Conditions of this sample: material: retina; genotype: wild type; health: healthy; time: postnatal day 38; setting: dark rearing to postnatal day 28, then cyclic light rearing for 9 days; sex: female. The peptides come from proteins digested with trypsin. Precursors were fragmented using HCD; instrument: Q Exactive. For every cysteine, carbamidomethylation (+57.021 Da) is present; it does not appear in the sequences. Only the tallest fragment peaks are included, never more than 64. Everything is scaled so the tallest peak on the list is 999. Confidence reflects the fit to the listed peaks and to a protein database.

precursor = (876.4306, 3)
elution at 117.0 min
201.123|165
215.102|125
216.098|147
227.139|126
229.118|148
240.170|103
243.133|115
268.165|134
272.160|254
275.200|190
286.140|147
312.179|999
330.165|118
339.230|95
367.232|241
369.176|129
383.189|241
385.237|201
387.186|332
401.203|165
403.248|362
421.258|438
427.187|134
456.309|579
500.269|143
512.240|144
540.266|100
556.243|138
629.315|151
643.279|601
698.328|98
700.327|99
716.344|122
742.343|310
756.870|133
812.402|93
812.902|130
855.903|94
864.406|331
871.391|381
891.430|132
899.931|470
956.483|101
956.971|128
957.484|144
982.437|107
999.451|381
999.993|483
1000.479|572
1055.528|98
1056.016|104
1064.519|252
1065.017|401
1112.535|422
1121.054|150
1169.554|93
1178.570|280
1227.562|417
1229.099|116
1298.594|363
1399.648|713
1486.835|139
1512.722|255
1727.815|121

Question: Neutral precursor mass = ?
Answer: Computed: 2626.270 Da. Method: (m/z − 1.00728) × 3.

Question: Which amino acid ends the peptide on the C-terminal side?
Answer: Arginine [R].

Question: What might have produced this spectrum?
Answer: TAVDLESLASQLTADLQEVSEDHR
ID confidence: secure, 99%

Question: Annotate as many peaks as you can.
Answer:
201.123 internal SL
215.102 internal VD
216.098 internal SQ
229.118 internal DL
243.133 internal LE
272.160 b3
286.140 internal AVD
312.179 y2
330.165 internal LES
369.176 b4-H2O
387.186 b4
401.203 internal ESLA
427.187 y7-H2O++
500.269 b5
556.243 y4
629.315 b6
643.279 y5
698.328 b7-H2O
700.327 y12++
716.344 b7
742.343 y6
756.870 y13++
855.903 y15-NH3++
864.406 y15++
871.391 y7
891.430 y16-NH3++
899.931 y16++
956.483 y17++
982.437 y8-NH3
999.451 y8
999.993 y18++
1056.016 y19-NH3++
1064.519 y19++
1065.017 y19++ isotope
1112.535 y9
1121.054 y20++
1169.554 y21-H2O++
1178.570 y21++
1227.562 y10
1298.594 y11
1399.648 y12
1512.722 y13
1727.815 y15

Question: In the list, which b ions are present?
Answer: b3, b4, b5, b6 and b7.